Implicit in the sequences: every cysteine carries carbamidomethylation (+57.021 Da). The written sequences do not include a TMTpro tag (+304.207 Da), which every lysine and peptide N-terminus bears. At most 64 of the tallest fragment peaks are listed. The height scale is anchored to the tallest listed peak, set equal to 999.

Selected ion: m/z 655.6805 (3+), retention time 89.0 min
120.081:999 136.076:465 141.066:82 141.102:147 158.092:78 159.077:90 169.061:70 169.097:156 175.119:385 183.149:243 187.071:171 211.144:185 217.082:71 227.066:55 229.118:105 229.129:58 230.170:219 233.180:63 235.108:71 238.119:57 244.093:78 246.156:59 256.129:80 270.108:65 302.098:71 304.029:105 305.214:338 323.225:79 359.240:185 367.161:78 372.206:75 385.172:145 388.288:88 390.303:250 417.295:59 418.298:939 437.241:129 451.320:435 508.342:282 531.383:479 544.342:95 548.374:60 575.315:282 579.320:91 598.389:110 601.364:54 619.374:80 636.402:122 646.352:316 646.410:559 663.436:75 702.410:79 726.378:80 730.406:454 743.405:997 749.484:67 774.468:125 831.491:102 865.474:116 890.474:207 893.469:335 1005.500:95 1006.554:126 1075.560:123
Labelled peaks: 175.119 (y1 +R); 246.156 (y2 +A); 359.240 (y3 +L); 575.315 (y5 +SE); 646.352 (y6 +A); 743.405 (y7 +P); 372.206 (y7²⁺); 890.474 (y8 +F); 1005.500 (y9 +D); 418.298 (b1 +I); 531.383 (b2 +L); 646.410 (b3 +D); 774.468 (b4 +Q); 831.491 (b5 +G); 1075.560 (b7 +ED); 158.092 (y1-NH3); 229.129 (y2-NH3); 726.378 (y7-NH3); 390.303 (a1); 141.066 (internal-AS-H2O); 141.102 (internal-PA-CO); 159.077 (internal-AS); 169.061 (internal-GE-H2O); 169.097 (internal-PA); 187.071 (internal-GE); 217.082 (internal-SE); 229.118 (internal-LD); 238.119 (internal-PAS-H2O); 244.093 (internal-DQ); 256.129 (internal-PAS); 302.098 (internal-GED); 385.172 (internal-PASE); 120.081 (imm. F); 305.214 (intact tag)
Leading candidate: ILDQGEDFPASELAR
P(correct): 99%
Mods: only the fixed ones
Molecular formula: C80[13C]7H138N20[15N]2O29
Calculated mass: 1964.0176 Da
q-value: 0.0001
Measured neutral mass: 1964.020 Da

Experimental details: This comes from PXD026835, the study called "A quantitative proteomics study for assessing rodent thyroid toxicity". The sample was taken from Rattus norvegicus. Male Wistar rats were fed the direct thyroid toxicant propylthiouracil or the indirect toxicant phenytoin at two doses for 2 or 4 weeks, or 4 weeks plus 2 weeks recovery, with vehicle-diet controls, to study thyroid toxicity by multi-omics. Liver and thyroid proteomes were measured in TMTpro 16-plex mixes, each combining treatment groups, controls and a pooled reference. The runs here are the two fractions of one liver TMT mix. The sample: strain: Wistar (RjHan:WI), male; material: liver; fraction: 2. For digestion, trypsin was used. Run on Q Exactive HF, fragmented with HCD.